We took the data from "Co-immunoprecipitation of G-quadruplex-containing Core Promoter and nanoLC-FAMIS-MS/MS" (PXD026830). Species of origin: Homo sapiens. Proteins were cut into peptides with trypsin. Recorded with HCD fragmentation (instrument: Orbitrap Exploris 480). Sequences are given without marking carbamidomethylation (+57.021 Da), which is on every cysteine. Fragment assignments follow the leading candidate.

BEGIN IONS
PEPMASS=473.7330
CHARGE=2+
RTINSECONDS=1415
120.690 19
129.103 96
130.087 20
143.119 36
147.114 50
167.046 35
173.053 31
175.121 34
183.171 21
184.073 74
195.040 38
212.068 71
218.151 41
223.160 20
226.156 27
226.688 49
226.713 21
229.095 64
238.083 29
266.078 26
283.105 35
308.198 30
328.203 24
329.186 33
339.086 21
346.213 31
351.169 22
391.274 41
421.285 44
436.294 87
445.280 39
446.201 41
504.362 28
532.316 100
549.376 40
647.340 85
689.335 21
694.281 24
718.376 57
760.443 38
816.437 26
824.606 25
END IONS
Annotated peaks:
mz,ion
147.114,y1+ +K
218.151,y2+ +A
346.213,y3+ +Q
445.280,y4+ +V
532.316,y5+ +S
647.340,y6+ +D
718.376,y7+ +A
229.095,b2+ +NN
129.103,y1-H2O+
130.087,y1-NH3+
328.203,y3-H2O+
329.186,y3-NH3+
212.068,b2-NH3+
283.105,b3-NH3+
Interpretation: NNADSVQAK
Assignment confidence: 99%
Monoisotopic mass: 945.4516 Da | Precursor mass error: -0.1 ppm | Matched intensity: 44% | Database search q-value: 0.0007 | Protein: Poly [ADP-ribose] polymerase 1 (PARP1, P09874) | Protein positions: 753-761 | Measured neutral mass: 945.451 Da | Specificity: one end was not made by the enzyme | Residues whose order the peaks leave open: none